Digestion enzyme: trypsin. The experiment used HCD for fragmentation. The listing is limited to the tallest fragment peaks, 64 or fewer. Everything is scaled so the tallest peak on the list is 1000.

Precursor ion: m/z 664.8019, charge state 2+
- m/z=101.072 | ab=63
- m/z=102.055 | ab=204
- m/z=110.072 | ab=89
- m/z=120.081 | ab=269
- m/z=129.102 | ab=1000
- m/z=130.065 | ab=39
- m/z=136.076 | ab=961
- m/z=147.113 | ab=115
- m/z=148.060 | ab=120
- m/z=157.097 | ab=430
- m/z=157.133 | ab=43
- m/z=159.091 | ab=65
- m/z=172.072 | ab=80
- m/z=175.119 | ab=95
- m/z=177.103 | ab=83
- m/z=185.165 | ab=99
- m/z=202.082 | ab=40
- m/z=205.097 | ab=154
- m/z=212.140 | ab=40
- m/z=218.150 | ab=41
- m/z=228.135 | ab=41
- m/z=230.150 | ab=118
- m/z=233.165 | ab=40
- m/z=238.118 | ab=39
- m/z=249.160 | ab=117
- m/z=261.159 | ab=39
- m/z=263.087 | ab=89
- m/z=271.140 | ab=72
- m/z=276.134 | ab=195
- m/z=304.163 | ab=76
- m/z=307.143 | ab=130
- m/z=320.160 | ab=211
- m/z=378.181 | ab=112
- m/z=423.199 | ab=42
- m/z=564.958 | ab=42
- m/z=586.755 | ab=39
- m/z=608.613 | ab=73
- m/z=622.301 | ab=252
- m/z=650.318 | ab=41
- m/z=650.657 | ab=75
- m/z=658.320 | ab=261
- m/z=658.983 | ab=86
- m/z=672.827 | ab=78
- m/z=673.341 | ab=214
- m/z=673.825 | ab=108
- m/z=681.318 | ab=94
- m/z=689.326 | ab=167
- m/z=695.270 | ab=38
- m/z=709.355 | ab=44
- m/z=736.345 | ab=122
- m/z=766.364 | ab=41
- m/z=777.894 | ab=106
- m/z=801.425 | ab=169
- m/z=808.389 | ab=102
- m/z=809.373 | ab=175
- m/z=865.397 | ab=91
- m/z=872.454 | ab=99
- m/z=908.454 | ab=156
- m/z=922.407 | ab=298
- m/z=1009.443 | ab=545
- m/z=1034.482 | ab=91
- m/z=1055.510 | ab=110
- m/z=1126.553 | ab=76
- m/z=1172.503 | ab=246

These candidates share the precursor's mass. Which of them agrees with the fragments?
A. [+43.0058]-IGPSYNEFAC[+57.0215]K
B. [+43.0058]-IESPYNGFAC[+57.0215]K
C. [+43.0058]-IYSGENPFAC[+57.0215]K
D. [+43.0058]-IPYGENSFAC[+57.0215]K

Choice C ([+43.0058]-IYSGENPFAC[+57.0215]K). In terms of matched b and y ions, the counts are 6 for A, 6 for B, 11 for C and 6 for D.

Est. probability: 0.99
Matched peaks: 147.113 -> y1 | 307.143 -> y2 | 378.181 -> y3 | 622.301 -> y5 | 736.345 -> y6 | 922.407 -> y8 | 1009.443 -> y9 | 1172.503 -> y10 | 586.755 -> y10++ | 157.097 -> b1 | 320.160 -> b2 | 129.102 -> a1 | 102.055 -> imm E | 120.081 -> imm F | 136.076 -> imm Y